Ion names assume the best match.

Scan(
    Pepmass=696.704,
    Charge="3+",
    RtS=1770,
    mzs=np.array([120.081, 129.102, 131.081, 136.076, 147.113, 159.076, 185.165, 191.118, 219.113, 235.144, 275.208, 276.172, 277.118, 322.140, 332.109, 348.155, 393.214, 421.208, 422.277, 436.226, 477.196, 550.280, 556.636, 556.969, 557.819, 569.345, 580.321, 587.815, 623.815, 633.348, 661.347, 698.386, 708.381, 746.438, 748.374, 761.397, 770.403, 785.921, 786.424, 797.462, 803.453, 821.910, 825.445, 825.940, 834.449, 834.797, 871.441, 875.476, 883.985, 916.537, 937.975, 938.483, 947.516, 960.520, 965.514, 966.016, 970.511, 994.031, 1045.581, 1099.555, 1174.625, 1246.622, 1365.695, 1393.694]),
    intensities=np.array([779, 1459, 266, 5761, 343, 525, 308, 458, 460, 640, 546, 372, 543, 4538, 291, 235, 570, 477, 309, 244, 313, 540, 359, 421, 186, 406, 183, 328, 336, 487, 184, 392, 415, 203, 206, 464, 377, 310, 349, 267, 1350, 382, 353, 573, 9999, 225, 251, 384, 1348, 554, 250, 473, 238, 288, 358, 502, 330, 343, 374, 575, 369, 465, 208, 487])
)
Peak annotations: {"Imm-F": 120.081, "y1-H2O+": 129.102, "a2+": 131.081, "Imm-Y": 136.076, "y1+": 147.113, "b2+": 159.076, "y2+": 275.208, "int FK": 276.172, "int EF": 277.118, "b3+": 322.140, "a4+": 393.214, "b4+": 421.208, "y3+": 422.277, "y4+": 569.345, "int PGRTPA": 580.321, "y5+": 698.386, "y13++": 785.921, "y13++ iso1": 786.424, "y6+": 797.462, "y14-H2O++": 825.445, "y14-NH3++": 825.940, "y14++": 834.449, "y15-NH3++": 875.476, "y15++": 883.985, "y7+": 960.520, "y16++": 965.514, "y16++ iso1": 966.016, "y17++": 994.031}
Rank 1: TGYVPGRTPAQYVEFFKK 99%
Modifications: none | Calculated mass: 2087.0840 Da | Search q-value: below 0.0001 | Measured neutral mass: 2087.090 Da | Residues the ladder does not order: G6-Q11

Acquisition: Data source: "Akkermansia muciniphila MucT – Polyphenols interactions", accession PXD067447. Sample origin: Akkermansia muciniphila ATCC BAA-835. Recorded for this sample: strain: MucT (ATCC BAA-835); material: cells; medium: basal medium; treatment: vehicle control; time: 12 h. Protein digestion was performed with trypsin. Precursors were fragmented using HCD; instrument: Orbitrap Exploris 480.